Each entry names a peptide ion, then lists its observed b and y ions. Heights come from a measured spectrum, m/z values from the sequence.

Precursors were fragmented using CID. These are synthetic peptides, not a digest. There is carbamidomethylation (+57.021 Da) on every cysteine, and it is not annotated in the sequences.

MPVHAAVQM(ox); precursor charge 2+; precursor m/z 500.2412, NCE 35
166.053/28(y1) 294.112/35(y2) 328.169/5(b3) 353.689/1(b7++) 393.180/19(y3) 417.718/11(b8++)
434.721/18(y8++) 464.217/7(y4) 465.228/9(b4) 535.254/5(y5) 536.265/11(b5) 607.302/29(b6)
672.313/7(y6) 706.370/100(b7) 771.382/4(y7) 834.429/99(b8) 868.435/14(y8)

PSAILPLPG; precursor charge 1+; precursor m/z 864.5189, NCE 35
256.129/1(b3) 369.213/8(b4) 383.229/19(y4) 482.297/34(b5) 496.313/10(y5) 579.350/14(b6)
609.397/2(y6) 692.434/100(b7) 767.466/1(y8) 789.487/6(b8)

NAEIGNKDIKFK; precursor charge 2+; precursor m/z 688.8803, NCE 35
294.181/14(y2) 315.130/35(b3) 364.190/4(b7++) 389.745/10(y6++) 422.276/13(y3) 428.214/10(b4)
446.766/7(y7++) 475.277/7(y8++) 478.246/1(b9++) 485.235/11(b5) 531.819/24(y9++) 535.360/2(y4)
542.293/16(b10++) 596.340/47(y10++) 599.278/21(b6) 615.828/14(b11++) 631.859/100(y11++) 650.387/17(y5)
727.373/5(b7) 778.482/14(y6) 842.400/11(b8) 892.525/23(y7) 949.547/83(y8) 955.484/3(b9)
1062.631/40(y9) 1083.579/19(b10) 1191.673/9(y10) 1230.648/14(b11)

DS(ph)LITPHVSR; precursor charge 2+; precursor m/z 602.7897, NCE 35
175.119/2(y1) 262.151/11(y2) 298.169/33(y5++) 348.693/3(y6++) 361.219/5(y3) 396.117/7(b3)
405.235/3(y7++) 422.684/12(b7++) 461.777/12(y8++) 472.218/2(b8++) 498.278/4(y4) 509.201/89(b4)
545.276/50(y9++) 595.331/78(y5) 696.379/100(y6) 809.463/14(y7) 844.360/3(b7) 922.547/1(y8)
943.428/4(b8) 1030.460/4(b9)

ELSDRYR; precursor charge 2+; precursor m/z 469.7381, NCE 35
175.119/17(y1) 243.134/7(b2) 305.159/3(y4++) 338.182/20(y2) 348.675/13(y5++) 405.217/100(y6++)
445.193/8(b4) 494.283/21(y3) 601.294/5(b5) 609.310/1(y4) 696.342/10(y5) 764.357/16(b6)